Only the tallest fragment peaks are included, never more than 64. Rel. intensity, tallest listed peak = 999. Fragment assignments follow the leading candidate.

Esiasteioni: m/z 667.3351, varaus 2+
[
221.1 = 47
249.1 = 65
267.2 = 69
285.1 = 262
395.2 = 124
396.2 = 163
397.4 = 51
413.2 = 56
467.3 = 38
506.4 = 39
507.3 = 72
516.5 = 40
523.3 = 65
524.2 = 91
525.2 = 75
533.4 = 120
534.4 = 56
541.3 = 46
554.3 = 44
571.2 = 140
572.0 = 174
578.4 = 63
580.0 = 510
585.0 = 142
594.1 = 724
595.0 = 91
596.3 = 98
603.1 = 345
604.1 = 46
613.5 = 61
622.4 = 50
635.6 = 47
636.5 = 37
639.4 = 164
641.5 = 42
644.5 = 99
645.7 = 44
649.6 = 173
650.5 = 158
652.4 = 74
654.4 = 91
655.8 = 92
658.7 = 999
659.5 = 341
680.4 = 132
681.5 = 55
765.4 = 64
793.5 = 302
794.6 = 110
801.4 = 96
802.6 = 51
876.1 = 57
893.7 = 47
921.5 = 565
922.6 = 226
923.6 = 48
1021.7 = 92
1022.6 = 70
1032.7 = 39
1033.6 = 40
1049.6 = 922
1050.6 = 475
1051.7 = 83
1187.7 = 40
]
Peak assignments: 285.1 is y_2 +HE; 413.2 is y_3 +Q; 541.3 is y_4 +Q; 654.4 is y_5 +L; 801.4 is y_6 +F; 533.4 is b_5; 680.4 is b_6 +F; 793.5 is b_7 +L; 921.5 is b_8 +Q; 1049.6 is b_9 +Q; 594.1 is b_10²⁺ +H; 395.2 is y_3-H2O; 396.2 is y_3-NH3; 523.3 is y_4-H2O; 524.2 is y_4-NH3; 1032.7 is b_9-NH3; 652.4 is a_6; 1021.7 is y_8 or a_9; 658.7 is precursor-H2O²⁺; 534.4 is b_5 13C; 681.5 is b_6 13C; 794.6 is b_7 13C; 802.6 is y_6 13C; 922.6 is b_8 13C; 1050.6 is b_9 13C
Candidates:
#1 RGVGYFLQQHE (confidence 99%)
PTMs: none | Formula: C60H88N18O17 | Theoretical neutral mass: 1332.6575 Da | Error: -1.4 ppm | Cleavages seen: 6 of 10 | Protein: Transcriptional regulatory protein WalR (walR, A6QD57) | Residues: 223-233 | Protein's organism: Staphylococcus aureus | Neutral mass: 1332.656 Da | Order taken from the database: R1-Y5

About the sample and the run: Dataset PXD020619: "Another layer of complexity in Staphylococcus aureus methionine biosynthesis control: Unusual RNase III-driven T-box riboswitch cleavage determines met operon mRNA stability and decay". organism=Staphylococcus aureus subsp. aureus str. Newman. Conditions of this sample: strain: Newman; material: cells; medium: chemically defined medium without methionine; treatment: methionine addition after methionine deprivation; dose: 10 mM methionine; time: 60 min after methionine addition; method: Orbitrap Elite, label-free. Protease for the digest: trypsin. Fragmentation technique: CID. Expect fragment mass errors of up to 0.5 m/z.